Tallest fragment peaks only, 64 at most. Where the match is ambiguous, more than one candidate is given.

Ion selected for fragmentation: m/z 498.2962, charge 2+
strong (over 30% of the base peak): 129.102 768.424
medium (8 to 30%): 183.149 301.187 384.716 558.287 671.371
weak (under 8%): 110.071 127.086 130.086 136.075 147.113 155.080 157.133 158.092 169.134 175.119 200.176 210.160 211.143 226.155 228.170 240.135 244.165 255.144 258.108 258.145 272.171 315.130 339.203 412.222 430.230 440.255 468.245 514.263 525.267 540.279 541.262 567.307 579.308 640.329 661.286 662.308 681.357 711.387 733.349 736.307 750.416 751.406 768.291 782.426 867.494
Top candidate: KVPLQEGPK
Confidence in the match: 0.99
Modified residues: none | Elemental formula: C45H78N12O13 | Backbone bonds with an ion: 8 of 8 | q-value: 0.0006 | Measured neutral mass: 994.578 Da | Order not shown by the fragments: none
Peak assignments: 129.102 [y1-H2O]; 768.424 [y7]; 384.716 [y7^2]; 671.371 [y6]; 558.287 [y5]; 301.187 [y3]; 430.230 [y4]; 228.170 [b2]; 867.494 [y8]; 468.245 [internal-PLQE]; 541.262 [y5-NH3]; 339.203 [b6-H2O^2]; 147.113 [y1]; 211.143 [b2-NH3]; 210.160 [b2-H2O]; 130.086 [y1-NH3]; 525.267 [internal-PLQEG]; 540.279 [y5-H2O]; 750.416 [y7-H2O]; 244.165 [y2]; 200.176 [a2]; 412.222 [y4-H2O]; 258.108 [internal-QE]; 127.086 [internal-GP-CO]; 155.080 [internal-GP]; 226.155 [y2-H2O]; 315.130 [internal-QEG]

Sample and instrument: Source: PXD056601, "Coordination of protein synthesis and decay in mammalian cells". The sample comes from Mus musculus. Proteins were cut into peptides with trypsin. These are HCD spectra acquired on Orbitrap Exploris 480.